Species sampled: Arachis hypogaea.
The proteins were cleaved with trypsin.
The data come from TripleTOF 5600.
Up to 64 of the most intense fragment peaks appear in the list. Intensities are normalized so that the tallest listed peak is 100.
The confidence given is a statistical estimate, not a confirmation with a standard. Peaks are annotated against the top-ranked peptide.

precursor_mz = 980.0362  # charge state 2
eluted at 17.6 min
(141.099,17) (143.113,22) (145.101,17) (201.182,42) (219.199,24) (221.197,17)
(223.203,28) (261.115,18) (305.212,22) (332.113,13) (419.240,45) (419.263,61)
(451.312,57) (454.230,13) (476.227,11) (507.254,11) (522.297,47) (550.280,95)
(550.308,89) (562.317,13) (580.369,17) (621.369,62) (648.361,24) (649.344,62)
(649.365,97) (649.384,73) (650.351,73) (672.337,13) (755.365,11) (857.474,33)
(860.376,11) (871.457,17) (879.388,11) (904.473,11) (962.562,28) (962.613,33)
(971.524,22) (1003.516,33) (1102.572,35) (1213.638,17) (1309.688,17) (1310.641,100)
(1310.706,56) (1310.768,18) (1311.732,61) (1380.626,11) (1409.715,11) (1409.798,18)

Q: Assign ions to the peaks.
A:
451.312: y1 +K[iTRAQ8plex]
580.369: y2 +E
857.474: y4 +YN
1213.638: y8
1310.706: y9 +P
419.263: b1 +[iTRAQ8plex]-N
649.365: b3 +MV
1003.516: b7
1102.572: b8 +V
522.297: a2
621.369: a3
971.524: parent-NH3++
454.230: internal-PGEAV
305.212: whole tag

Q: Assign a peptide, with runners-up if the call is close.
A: [iTRAQ8plex]-NMVPGEAVYNEK[iTRAQ8plex]
ID confidence: 99%
Competing matches: none

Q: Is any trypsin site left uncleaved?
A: Missed sites: 0.

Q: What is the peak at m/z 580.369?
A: The peak at m/z 580.369 is assigned to y2, which represents the last 2 residues (EK), charge 1+.

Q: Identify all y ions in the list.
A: y1, y2, y4, y8 and y9.